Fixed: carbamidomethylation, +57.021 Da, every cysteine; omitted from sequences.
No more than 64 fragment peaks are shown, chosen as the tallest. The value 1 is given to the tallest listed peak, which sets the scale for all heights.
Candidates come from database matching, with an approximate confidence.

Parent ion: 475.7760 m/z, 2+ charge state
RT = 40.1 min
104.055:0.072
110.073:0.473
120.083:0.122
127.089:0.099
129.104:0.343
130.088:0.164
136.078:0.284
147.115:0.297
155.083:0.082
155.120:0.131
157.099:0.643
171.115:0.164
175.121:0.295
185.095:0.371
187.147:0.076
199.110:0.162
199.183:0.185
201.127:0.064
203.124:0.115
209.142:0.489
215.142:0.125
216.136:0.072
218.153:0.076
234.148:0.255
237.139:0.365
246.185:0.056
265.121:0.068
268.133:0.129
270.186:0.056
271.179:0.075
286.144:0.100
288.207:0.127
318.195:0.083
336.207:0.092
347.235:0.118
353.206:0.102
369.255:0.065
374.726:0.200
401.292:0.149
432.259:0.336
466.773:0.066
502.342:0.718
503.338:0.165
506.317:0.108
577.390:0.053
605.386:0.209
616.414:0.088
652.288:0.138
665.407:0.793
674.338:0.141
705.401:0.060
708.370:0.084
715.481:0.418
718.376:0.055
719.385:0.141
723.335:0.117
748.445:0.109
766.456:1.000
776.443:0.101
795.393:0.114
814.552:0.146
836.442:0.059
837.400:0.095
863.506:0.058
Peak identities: 175.121 (y1), 288.207 (y2), 401.292 (y3), 502.342 (y4), 665.407 (y5), 766.456 (y6), 863.506 (y7), 432.259 (y7 2+), 185.095 (b2), 286.144 (b3), 271.179 (y2-NH3), 748.445 (y6-H2O), 374.726 (y6-H2O 2+), 268.133 (b3-H2O), 157.099 (a2), 466.773 (precursor-H2O 2+), 171.115 (internal PT-CO), 187.147 (internal TI-CO), 199.110 (internal PT), 215.142 (internal TI), 265.121 (internal TY), 136.078 (imm Y)
Rank 1: SPTYTIIR 0.75; SPTYTLIR 0.25
Leucine and isoleucine cannot be told apart here.
Neutral mass: 949.537 Da

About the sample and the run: Recorded for this sample: material: bacterial cells; medium: meat simulation medium; time: exponential growth phase. Digestion: trypsin. Fragmentation was carried out by HCD, with Q Exactive HF-X as the instrument.